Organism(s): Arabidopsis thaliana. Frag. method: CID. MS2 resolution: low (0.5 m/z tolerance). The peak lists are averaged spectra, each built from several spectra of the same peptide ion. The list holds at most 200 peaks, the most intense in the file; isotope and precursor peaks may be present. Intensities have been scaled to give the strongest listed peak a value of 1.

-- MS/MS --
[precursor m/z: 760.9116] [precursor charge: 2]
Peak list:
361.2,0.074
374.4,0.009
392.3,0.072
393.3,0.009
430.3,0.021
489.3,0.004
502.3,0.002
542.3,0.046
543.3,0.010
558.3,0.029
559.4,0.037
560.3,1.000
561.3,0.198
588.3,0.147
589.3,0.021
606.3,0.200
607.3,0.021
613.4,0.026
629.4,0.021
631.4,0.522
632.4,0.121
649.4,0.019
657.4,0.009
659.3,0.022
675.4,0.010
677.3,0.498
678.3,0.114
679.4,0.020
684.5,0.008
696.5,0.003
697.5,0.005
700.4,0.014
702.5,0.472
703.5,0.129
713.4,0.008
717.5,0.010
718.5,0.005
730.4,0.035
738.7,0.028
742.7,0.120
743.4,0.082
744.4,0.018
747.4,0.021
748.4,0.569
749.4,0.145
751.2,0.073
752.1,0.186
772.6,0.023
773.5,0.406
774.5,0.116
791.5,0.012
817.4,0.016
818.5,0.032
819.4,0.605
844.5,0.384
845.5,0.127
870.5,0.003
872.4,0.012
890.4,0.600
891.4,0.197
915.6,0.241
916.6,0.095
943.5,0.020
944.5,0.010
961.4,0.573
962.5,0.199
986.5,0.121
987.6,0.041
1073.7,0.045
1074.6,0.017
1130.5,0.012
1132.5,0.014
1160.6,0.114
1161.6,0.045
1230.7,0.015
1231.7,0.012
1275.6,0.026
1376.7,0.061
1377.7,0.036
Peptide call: (itraq4)-TDSSAAAAAAPATK(itraq4) (confidence 99%)
Explained intensity: 92%
Backbone bonds with an ion: 12 of 13
Protein: Photosystem I reaction center subunit II-1, chloroplastic (psaD1, Q9S7H1)
Protein positions: 48-61
Residues whose order the peaks leave open: P11-A12
Explained peaks:
m/z 392.3: y(2)
m/z 560.3: y(4)
m/z 631.4: y(5)
m/z 702.5: y(6)
m/z 773.5: y(7)
m/z 844.5: y(8)
m/z 915.6: y(9)
m/z 986.5: y(10)
m/z 1073.7: y(11)
m/z 1160.6: y(12)
m/z 1275.6: y(13)
m/z 361.2: b(2)
m/z 606.3: b(5)
m/z 677.3: b(6)
m/z 748.4: b(7)
m/z 819.4: b(8)
m/z 890.4: b(9)
m/z 961.4: b(10)
m/z 1230.7: b(13)
m/z 542.3: y(4)-18
m/z 613.4: y(5)-18
m/z 629.4: y(13)-18^2
m/z 430.3: b(3)-18
m/z 588.3: b(5)-18
m/z 659.3: b(6)-18
m/z 730.4: b(7)-18
m/z 943.5: b(10)-18
m/z 752.1: precursor-18^2
m/z 393.3: y(2) iso1
m/z 561.3: y(4) iso1
m/z 589.3: b(5)-18 iso1
m/z 607.3: b(5) iso1
m/z 632.4: y(5) iso1
m/z 678.3: b(6) iso1
m/z 703.5: y(6) iso1
m/z 749.4: b(7) iso1
m/z 774.5: y(7) iso1
m/z 845.5: y(8) iso1
m/z 891.4: b(9) iso1
m/z 916.6: y(9) iso1
m/z 944.5: b(10)-18 iso1
m/z 962.5: b(10) iso1
m/z 987.6: y(10) iso1
m/z 1074.6: y(11) iso1
m/z 1161.6: y(12) iso1
m/z 1231.7: b(13) iso1